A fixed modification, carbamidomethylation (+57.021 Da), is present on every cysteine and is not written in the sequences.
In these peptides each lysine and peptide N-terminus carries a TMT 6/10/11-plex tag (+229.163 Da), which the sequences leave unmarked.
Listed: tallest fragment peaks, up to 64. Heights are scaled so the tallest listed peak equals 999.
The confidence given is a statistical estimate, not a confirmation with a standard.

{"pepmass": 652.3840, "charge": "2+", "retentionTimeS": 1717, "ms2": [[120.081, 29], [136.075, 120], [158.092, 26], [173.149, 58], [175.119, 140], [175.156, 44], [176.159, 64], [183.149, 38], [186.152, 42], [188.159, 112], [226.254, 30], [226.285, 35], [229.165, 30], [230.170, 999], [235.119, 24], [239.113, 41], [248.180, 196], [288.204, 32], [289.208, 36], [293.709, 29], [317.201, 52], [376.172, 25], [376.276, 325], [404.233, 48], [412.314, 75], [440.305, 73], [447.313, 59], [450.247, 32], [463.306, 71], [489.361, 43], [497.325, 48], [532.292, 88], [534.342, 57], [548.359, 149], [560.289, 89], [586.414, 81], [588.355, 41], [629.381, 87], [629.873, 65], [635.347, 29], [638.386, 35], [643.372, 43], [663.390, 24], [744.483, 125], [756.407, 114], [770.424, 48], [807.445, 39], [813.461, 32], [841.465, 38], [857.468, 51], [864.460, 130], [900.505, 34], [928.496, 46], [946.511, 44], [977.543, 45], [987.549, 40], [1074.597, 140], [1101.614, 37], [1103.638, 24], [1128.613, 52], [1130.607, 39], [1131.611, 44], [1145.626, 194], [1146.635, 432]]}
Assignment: PLGGSDTAK
Est. probability: 0.99
Runners-up: nothing close
Mods: only the fixed ones; Chemical formula: C51[13C]8H100N12[15N]2O18; Explained intensity: 40%; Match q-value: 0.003; Observed mass: 1302.753 Da; Specificity: one end was not made by the enzyme; Order taken from the database: G4-S5
Fragment annotation: {"intact tag": 230.17, "y1": 376.28, "a2": 412.31, "b2": 440.31, "y2": 447.31, "b3": 497.33, "y3": 548.36, "p-H2O^2+": 643.37, "y4": 663.39, "b6": 756.41, "y6": 807.45, "b7": 857.47, "y7": 864.46, "b8": 928.50, "y8": 977.54}

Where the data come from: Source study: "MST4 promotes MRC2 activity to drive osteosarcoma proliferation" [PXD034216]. The sample was prepared from Homo sapiens. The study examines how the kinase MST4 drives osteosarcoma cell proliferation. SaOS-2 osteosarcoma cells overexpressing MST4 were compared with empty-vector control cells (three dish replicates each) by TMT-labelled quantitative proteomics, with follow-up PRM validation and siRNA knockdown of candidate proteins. The sample was digested using trypsin. Instrument and fragmentation method: Orbitrap Fusion, HCD.